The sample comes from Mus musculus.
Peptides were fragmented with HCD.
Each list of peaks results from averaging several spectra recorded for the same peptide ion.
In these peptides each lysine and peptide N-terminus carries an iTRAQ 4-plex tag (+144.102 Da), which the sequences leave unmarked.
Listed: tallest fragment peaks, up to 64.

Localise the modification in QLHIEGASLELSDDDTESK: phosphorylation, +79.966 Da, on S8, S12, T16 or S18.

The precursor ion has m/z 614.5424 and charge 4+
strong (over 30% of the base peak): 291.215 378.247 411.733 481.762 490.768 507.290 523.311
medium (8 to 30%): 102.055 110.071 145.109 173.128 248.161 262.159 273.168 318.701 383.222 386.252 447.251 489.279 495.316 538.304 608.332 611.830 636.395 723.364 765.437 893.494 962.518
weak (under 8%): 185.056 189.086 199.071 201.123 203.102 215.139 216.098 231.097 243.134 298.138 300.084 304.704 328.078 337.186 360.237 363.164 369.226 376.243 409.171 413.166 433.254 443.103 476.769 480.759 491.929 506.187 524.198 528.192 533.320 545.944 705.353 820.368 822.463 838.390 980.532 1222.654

The site of modification is S12; the peptide is QLHIEGASLELS[Phospho]DDDTESK. Supporting ion data: b8^2+ at 490.768, b10^2+ at 611.830 and b8 at 980.532. Fit: S12, not S8. S12 fits y4 at 608.332, y5 at 723.364 and y6 at 838.390; the alternative, T16, fails to. The evidence from y2 at 378.247, y3 at 507.290 and y4 at 608.332 fits S12 and not S18.

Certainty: 95%
Matched peaks:
291.215  y1
378.247  y2
507.290  y3
608.332  y4
723.364  y5
838.390  y6
273.168  b1
386.252  b2
523.311  b3
262.159  b3^2+
636.395  b4
318.701  b4^2+
765.437  b5
383.222  b5^2+
822.463  b6
411.733  b6^2+
893.494  b7
447.251  b7^2+
980.532  b8
490.768  b8^2+
1222.654  b10
611.830  b10^2+
360.237  y2-H2O
489.279  y3-H2O
705.353  y5-H2O
369.226  b2-NH3
962.518  b8-H2O
481.762  b8-H2O^2+
538.304  b9-H2O^2+
495.316  a3
173.128  SL-CO internal
201.123  SL internal
203.102  TE-CO internal
215.139  IE-CO internal
216.098  GAS internal
231.097  TE internal
243.134  IE internal
102.055  immonium E
110.071  immonium H
145.109  tag ion